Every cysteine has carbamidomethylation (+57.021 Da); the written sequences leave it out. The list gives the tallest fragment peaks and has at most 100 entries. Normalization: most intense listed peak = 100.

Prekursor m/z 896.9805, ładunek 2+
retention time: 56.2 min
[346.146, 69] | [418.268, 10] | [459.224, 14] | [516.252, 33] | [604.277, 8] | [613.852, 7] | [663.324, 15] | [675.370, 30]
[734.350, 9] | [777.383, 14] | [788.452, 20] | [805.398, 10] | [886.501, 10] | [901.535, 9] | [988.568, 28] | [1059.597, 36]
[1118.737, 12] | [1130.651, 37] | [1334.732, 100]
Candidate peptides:
1. [Formyl]-VAM[Oxidation]IGFAASLLGEALTGK [0.90]
PTMs: formylation on the N-terminus and oxidation on M3; Calculated monoisotopic mass: 1791.9441 Da; Precursor mass error: +1.3 ppm; Backbone bonds with an ion: 10 of 17; Neutral mass: 1791.946 Da
Fragment annotation: b3 = 346.146 | y4 = 418.268 | b4 = 459.224 | b5 = 516.252 | b6 = 663.324 | y7 = 675.370 | b7 = 734.350 | y8 = 788.452 | b8 = 805.398 | y9 = 901.535 | y10 = 988.568 | y11 = 1059.597 | y12 = 1130.651 | y14 = 1334.732

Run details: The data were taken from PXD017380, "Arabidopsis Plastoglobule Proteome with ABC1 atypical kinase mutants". Species: Arabidopsis thaliana. Conditions of this sample: strain: Col-0; time: 2.5 weeks growth; medium: soil, 16 hour photoperiod. The protease used was trypsin. Instrument = Q Exactive.